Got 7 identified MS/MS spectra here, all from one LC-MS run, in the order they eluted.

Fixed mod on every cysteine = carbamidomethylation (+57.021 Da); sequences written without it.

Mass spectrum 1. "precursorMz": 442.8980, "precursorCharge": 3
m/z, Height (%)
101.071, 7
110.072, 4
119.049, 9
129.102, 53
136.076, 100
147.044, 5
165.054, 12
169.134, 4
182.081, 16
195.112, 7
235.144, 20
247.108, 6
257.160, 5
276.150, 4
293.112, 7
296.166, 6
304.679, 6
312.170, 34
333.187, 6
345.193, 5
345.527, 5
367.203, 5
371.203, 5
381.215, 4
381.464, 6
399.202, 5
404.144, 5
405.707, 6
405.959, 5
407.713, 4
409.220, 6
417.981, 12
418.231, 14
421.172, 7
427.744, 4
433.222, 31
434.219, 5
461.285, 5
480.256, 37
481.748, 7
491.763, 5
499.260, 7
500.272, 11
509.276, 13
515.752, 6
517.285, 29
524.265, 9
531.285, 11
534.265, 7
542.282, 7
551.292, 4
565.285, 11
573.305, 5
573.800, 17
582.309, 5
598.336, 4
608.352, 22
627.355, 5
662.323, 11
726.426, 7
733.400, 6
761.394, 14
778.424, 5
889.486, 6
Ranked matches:
1. YVRDQVKQQY (confidence 0.99)
Molecular formula: C59H91N17O18
Intensity explained: 39%
From protein: SEC14-like protein 2 (SEC14L2, O76054)
Taxon: Homo sapiens
Measured neutral mass: 1325.672 Da
Stretches of unproven order: V2-D4
Assigned peaks: y1 (182.08), y5^2 (333.19), y9^2 (582.31), b4 (534.27), b5 (662.32), b6 (761.39), b7 (889.49), b8^2 (509.28), b9^2 (573.31), y2-NH3 (293.11), y3-NH3 (421.17), y8-NH3^2 (524.27), y9-NH3^2 (573.80), b8-H2O^2 (500.27), a2 (235.14), a6 (733.40), internal VRD (371.20), internal VRDQ (499.26), immonium Q (101.07), immonium Y (136.08)

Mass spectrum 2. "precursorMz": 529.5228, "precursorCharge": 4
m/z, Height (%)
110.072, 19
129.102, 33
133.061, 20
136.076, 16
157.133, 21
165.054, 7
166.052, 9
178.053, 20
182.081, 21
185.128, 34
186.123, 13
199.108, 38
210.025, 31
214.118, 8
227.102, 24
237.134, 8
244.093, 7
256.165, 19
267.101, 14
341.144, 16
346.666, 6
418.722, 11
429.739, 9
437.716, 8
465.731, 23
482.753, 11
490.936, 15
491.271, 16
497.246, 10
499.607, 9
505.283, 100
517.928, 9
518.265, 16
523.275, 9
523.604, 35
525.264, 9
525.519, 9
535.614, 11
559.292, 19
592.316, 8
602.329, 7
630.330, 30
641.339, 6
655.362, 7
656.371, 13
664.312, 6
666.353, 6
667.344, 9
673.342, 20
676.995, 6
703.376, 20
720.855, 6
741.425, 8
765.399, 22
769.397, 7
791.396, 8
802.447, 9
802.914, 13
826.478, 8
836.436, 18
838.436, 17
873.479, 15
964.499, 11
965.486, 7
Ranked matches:
1. PENVAPRSGATAGAAGGRGKGAY (confidence 0.90)
Molecular formula: C88H143N31O30
Intensity explained: 34%
From protein: T-complex protein 1 subunit delta (CCT4, P50991)
Taxon: Homo sapiens
Measured neutral mass: 2114.062 Da
Stretches of unproven order: P6-T11, G13-A14, G16-A22
Assigned peaks: y1 (182.08), y8 (765.40), y9 (836.44), y9^2 (418.72), y11 (964.50), y11^2 (482.75), y12^2 (518.27), y18^2 (802.91), y18^3 (535.61), y19^2 (838.44), y19^3 (559.29), y20^3 (592.32), y21^3 (630.33), y22^3 (673.34), b2 (227.10), b3 (341.14), a2 (199.11), parent-NH3^4 (525.26), immonium Y (136.08), parent-NH3^4 isotope (525.52)

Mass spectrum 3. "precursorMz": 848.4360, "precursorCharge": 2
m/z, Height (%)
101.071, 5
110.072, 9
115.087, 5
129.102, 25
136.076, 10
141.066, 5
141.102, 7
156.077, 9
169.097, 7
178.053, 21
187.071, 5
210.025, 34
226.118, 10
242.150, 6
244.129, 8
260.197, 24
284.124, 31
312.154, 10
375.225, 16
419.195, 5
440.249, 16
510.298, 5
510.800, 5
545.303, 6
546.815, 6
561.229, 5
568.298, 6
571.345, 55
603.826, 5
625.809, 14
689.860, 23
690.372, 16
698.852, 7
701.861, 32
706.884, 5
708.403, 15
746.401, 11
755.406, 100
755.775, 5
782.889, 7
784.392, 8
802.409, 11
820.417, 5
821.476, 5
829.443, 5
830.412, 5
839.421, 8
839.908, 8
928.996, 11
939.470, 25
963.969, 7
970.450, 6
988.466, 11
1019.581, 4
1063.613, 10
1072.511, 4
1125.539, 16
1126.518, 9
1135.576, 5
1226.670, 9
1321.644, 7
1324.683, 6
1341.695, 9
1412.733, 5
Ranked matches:
1. ADPADYNKIHPVDKL (confidence 0.99)
Molecular formula: C76H118N20O24
Intensity explained: 55%
From protein: Aconitate hydratase, mitochondrial (ACO2, Q99798)
Taxon: Homo sapiens
Measured neutral mass: 1694.857 Da
Stretches of unproven order: A1-D2, N7-K8, P11-V12
Assigned peaks: y2 (260.20), y3 (375.23), y5 (571.35), y6 (708.40), y7 (821.48), y9 (1063.61), y10 (1226.67), y11 (1341.70), y12 (1412.73), y12^2 (706.88), y13^2 (755.41), b2 (187.07), b3 (284.12), b9 (988.47), b10 (1125.54), b12 (1321.64), b14^2 (782.89), y11-NH3 (1324.68), y13-H2O^2 (746.40), b9-H2O (970.45), parent-H2O^2 (839.42), internal PA-CO (141.10), internal PA (169.10), internal DK (244.13), internal PVD (312.15), internal PVDK (440.25), internal PADYN (561.23), immonium H (110.07), immonium Y (136.08)

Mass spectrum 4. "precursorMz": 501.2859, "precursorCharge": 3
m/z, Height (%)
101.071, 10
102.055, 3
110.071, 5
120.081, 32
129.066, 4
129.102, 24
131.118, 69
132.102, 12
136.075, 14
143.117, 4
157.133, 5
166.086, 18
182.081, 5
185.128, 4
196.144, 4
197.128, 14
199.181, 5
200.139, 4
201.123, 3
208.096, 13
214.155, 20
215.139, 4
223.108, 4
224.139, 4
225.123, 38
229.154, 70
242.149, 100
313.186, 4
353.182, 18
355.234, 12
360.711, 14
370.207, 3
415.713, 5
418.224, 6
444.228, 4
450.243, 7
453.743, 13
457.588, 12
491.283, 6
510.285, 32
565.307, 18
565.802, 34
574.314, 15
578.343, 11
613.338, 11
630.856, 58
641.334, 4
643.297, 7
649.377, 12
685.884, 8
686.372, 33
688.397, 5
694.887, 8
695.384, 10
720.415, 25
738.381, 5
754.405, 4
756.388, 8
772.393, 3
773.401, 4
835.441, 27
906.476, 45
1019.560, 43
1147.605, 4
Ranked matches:
1. LQLQLADAAKRGAF (confidence 0.99)
Molecular formula: C67H112N20O19
Intensity explained: 66%
From protein: Thymidylate kinase (DTYMK, P23919)
Taxon: Homo sapiens
Measured neutral mass: 1500.836 Da
Stretches of unproven order: R11-A13
Assigned peaks: y1 (166.09), y4 (450.24), y5 (578.34), y6 (649.38), y7 (720.42), y7^2 (360.71), y8 (835.44), y8^2 (418.22), y9 (906.48), y9^2 (453.74), y10 (1019.56), y10^2 (510.29), y11^2 (574.31), y12^2 (630.86), y13^2 (694.89), b2 (242.15), b3 (355.23), y11-H2O^2 (565.31), y11-NH3^2 (565.80), y13-H2O^2 (685.88), y13-NH3^2 (686.37), b2-H2O (224.14), b2-NH3 (225.12), a2 (214.16), internal GA (129.07), internal LA-CO (157.13), internal LA (185.13), internal AK (200.14), internal QLA (313.19), internal QLQ (370.21), immonium Q (101.07), immonium F (120.08), y13^2 isotope (695.38)

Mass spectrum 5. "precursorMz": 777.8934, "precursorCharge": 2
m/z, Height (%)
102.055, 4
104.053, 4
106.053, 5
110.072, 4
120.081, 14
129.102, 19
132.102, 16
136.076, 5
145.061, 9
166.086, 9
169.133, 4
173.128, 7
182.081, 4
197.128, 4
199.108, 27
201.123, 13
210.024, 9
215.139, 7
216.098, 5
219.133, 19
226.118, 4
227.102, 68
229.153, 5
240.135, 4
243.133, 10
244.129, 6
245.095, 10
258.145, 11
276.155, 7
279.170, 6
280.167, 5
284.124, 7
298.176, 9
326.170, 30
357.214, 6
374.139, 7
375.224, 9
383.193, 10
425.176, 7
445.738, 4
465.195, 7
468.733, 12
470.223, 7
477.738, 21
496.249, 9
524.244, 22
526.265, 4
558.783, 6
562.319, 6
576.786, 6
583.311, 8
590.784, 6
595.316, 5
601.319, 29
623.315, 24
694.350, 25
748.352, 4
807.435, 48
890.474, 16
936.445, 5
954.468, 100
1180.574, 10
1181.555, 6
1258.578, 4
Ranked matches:
1. TGEHVVALM[Oxidation]PEVGSL (confidence 0.99)
Molecular formula: C67H111N17O23S
Intensity explained: 77%
From protein: Ganglioside-induced differentiation-associated protein 1-like 1 (GDAP1L1, Q96MZ0)
Taxon: Homo sapiens
Measured neutral mass: 1553.772 Da
Stretches of unproven order: T1-H4
Assigned peaks: y1 (132.10), y2 (219.13), y3 (276.16), y4 (375.22), y6 (601.32), y7 (748.35), b4 (425.18), b5 (524.24), b6 (623.32), b7 (694.35), b8 (807.44), b9 (954.47), b9^2 (477.74), b10^2 (526.27), b11 (1180.57), b11^2 (590.78), y2-H2O (201.12), y3-H2O (258.15), y4-H2O (357.21), y6-H2O (583.31), b9-CH4SO (890.47), b9-H2O^2 (468.73), a5 (496.25), a6 (595.32), internal GS (145.06), internal PE-CO (199.11), internal VGS-H2O (226.12), internal PE (227.10), internal VGS (244.13), internal M[Oxidation]P (245.10), internal PEV (326.17), internal M[Oxidation]PE (374.14), internal PEVG (383.19), internal PEVGS (470.22), immonium E (102.06), immonium M (104.05), immonium H (110.07)

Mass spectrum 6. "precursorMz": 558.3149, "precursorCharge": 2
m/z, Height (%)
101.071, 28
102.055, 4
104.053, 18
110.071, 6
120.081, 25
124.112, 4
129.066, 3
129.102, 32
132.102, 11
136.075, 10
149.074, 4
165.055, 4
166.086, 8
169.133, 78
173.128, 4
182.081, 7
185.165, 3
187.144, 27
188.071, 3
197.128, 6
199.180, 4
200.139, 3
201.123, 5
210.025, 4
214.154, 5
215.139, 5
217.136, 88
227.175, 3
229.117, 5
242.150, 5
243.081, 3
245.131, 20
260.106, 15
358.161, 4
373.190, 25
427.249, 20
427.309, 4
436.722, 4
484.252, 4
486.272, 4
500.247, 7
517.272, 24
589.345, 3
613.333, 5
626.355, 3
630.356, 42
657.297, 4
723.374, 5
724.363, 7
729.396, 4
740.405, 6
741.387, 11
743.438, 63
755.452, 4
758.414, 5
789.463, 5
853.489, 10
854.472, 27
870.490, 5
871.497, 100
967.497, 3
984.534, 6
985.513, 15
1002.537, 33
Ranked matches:
1. IMQLLRDNL (confidence 0.99)
Molecular formula: C48H86N14O14S
Intensity explained: 66%
Measured neutral mass: 1114.615 Da
Stretches of unproven order: none
Assigned peaks: y1 (132.10), y4 (517.27), y5 (630.36), y6 (743.44), y7 (871.50), y8 (1002.54), b2 (245.13), b3 (373.19), b4 (486.27), b6 (755.45), b7 (870.49), b8 (984.53), y2-NH3 (229.12), y4-NH3 (500.25), y5-NH3 (613.33), y7-H2O (853.49), y7-NH3 (854.47), y7-H2O^2 (427.25), y8-NH3 (985.51), b8-NH3 (967.50), b8-NH3^2 (484.25), a2 (217.14), internal LL-CO (199.18), internal QL-CO (214.15), internal LL (227.18), internal QL (242.15), internal MQ (260.11), immonium Q (101.07), immonium M (104.05)

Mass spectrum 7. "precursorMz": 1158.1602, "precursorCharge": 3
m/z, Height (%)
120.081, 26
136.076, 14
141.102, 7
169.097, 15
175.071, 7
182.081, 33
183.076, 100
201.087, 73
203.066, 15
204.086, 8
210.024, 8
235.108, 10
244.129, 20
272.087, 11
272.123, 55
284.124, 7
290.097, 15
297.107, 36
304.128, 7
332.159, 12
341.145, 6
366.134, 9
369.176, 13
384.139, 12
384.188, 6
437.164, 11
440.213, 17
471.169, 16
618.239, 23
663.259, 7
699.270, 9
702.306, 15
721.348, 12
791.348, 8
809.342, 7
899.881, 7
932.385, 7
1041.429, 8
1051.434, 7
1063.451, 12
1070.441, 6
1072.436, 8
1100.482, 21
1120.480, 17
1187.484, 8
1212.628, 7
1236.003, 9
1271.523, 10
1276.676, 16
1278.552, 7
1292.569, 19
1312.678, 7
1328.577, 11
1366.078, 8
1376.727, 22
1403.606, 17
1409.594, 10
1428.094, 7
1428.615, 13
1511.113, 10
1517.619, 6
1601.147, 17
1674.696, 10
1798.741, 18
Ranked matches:
1. [Acetyl]-SAAPAYSEDKGGSAGPGEPEYGHDPASGGIFSSDY (confidence 0.90)
Molecular formula: C150H210N38O58
Intensity explained: 69%
From protein: AP-3 complex subunit beta-2 (AP3B2, Q13367)
Taxon: Homo sapiens
Measured neutral mass: 3471.459 Da
Stretches of unproven order: S1-A2, Y6-G15, P16-E18, P19-Y21, G22-D24, P25-A26, S27-I30
Assigned peaks: y1 (182.08), y2 (297.11), y3 (384.14), y4 (471.17), y5 (618.24), y9 (932.39), y11 (1100.48), y14 (1409.59), y17 (1798.74), y17^2 (899.88), y20^2 (1041.43), b2 (201.09), b3 (272.12), b4 (369.18), b5 (440.21), b18 (1674.70), y3-H2O (366.13), b2-H2O (183.08), b23-H2O^2 (1120.48), a3 (244.13), internal AP-CO (141.10), internal AP (169.10), internal SS (175.07), internal SD (203.07), internal AY (235.11), internal SSD-H2O (272.09), internal PGE (284.12), internal SSD (290.10), internal PAY (332.16), internal GPGE (341.15), internal FSSD (437.16), internal PAYSED (663.26), internal PEYGHD (699.27), immonium F (120.08), immonium Y (136.08)

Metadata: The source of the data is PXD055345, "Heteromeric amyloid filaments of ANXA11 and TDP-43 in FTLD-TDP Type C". The sample analysed here came from Homo sapiens. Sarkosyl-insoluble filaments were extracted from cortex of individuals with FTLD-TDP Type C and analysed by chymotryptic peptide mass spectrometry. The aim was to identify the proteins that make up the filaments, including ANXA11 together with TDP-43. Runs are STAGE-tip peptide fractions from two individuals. Sample conditions: material: prefrontal cortex, sarkosyl-insoluble filament extract; clinical group: FTLD-TDP type C; extract: sarkosyl-insoluble, chymotrypsin digest; fraction: 2. Proteins were digested with chymotrypsin. How were the spectra acquired? On Q Exactive Plus, using HCD.